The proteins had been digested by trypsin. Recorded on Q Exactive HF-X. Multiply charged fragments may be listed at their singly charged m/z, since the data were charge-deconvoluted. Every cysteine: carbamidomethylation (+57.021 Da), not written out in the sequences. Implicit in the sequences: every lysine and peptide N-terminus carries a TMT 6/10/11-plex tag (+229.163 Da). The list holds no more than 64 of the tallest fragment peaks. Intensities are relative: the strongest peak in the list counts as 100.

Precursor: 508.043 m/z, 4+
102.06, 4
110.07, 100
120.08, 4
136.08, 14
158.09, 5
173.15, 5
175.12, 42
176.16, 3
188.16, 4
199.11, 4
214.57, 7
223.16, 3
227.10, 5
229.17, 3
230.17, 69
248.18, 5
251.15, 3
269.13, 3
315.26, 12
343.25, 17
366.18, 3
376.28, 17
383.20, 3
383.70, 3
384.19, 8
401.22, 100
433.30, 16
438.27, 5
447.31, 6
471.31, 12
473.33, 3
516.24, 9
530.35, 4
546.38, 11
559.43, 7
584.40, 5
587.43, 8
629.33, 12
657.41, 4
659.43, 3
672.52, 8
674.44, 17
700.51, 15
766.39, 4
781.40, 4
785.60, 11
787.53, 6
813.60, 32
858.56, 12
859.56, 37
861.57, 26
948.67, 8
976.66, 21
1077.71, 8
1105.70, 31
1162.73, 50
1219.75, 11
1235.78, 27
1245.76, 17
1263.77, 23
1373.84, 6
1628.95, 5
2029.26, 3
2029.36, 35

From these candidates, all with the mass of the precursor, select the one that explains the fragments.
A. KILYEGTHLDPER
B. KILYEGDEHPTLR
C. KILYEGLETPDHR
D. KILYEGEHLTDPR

Select A (KILYEGTHLDPER). Count the b and y ions that match: 14 for A, 7 for B, 7 for C and 7 for D.

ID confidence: very strong
Fragment annotation:
y3: 401.22
immonium H: 110.07
cleaved tag: 230.17
b6: 1162.73
y1: 175.12
b3: 813.60
b5: 1105.70
a7: 1235.78
b7: 1263.77
b4: 976.66
b7-H2O: 1245.76
b2: 700.51
immonium Y: 136.08
y5: 629.33
a3: 785.60
y4: 516.24
a2: 672.52
b1: 587.43
y3-NH3: 384.19
a5: 1077.71
a4: 948.67
a1: 559.43
internal PE: 227.10
b10: 1628.95
y1-NH3: 158.09
immonium E: 102.06
internal PE-CO: 199.11
y6: 766.39
internal HLD: 366.18
y3-H2O: 383.20
internal HL-CO: 223.16
internal HL: 251.15
y6 2+: 383.70